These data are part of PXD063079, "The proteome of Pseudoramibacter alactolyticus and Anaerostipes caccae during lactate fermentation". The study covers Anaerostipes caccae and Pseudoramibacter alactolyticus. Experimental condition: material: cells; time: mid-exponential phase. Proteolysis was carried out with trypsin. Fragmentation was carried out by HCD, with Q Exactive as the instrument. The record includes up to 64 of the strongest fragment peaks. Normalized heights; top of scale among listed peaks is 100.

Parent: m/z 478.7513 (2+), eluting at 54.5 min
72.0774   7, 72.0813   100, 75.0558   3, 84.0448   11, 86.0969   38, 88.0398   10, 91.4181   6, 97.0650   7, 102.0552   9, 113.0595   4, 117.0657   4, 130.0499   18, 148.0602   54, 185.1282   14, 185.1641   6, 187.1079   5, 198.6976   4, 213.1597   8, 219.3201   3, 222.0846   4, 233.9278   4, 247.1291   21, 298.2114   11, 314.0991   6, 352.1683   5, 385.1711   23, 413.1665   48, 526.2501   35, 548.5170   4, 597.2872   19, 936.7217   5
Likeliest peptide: [Gln->pyro-Glu]-QSDVLAIVE
Confidence in the match: confident, 99%
Alternatives: none found
Elemental formula: C42H69N9O16
Error: +1.9 ppm
Backbone bonds with an ion: 6 of 8
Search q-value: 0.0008
Species: Pseudoramibacter alactolyticus
Stretches of unproven order: Q1-D3
Explained peaks: y1 +E = 148.0602 | y2 +V = 247.1291 | b3 +[Gln->pyro-Glu]-QSD = 314.0991 | b4 +V = 413.1665 | b5 +L = 526.2501 | b6 +A = 597.2872 | y1-H2O = 130.0499 | a1 = 84.0448 | a4 = 385.1711 | int LA = 185.1282 | int VL-CO = 185.1641 | int VL = 213.1597 | int LAI = 298.2114 | imm. V = 72.0813 | imm. L/I = 86.0969 | imm. D = 88.0398 | imm. E = 102.0552